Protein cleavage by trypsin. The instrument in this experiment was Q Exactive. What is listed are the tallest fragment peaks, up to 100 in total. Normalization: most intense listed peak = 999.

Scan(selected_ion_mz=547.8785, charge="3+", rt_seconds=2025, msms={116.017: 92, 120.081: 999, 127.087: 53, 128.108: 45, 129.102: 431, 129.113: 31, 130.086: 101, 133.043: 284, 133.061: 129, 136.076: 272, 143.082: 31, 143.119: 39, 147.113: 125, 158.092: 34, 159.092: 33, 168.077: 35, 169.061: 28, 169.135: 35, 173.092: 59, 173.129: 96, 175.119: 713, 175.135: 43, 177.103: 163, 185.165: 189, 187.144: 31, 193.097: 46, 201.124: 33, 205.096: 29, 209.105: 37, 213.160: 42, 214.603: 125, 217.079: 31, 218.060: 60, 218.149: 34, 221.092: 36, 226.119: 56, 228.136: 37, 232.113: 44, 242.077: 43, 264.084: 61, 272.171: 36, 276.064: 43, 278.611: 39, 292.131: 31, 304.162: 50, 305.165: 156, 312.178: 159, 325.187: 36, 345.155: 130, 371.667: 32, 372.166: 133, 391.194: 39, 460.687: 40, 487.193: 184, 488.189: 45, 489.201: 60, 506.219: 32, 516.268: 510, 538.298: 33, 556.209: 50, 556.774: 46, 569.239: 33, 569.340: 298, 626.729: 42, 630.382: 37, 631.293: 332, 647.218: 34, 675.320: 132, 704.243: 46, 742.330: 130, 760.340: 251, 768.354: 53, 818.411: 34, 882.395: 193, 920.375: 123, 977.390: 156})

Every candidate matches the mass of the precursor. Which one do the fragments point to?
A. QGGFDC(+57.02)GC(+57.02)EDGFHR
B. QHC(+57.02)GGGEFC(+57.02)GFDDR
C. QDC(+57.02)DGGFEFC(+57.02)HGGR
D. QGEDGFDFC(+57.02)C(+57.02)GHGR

It's A: QGGFDC(+57.02)GC(+57.02)EDGFHR.

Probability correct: 99%
Peak labels: 120.081 (F immonium) | 129.113 (R immonium) | 133.043 (C(cam) immonium) | 158.092 (a2) | 168.077 (b2-H2O) | 169.061 (b2-NH3) | 175.119 (y1) | 177.103 (internal GF-CO) | 205.096 (internal GF) | 218.060 (internal C(+57.02)G) | 276.064 (internal DC(+57.02)) | 312.178 (y2) | 371.667 (y6-H2O++) | 372.166 (b4-H2O) | 460.687 (y7++) | 487.193 (b5-H2O) | 489.201 (y8++) | 516.268 (y4) | 626.729 (y10++) | 631.293 (y5) | 647.218 (b6-H2O) | 704.243 (b7-H2O) | 742.330 (y6-H2O) | 760.340 (y6) | 920.375 (y7) | 977.390 (y8)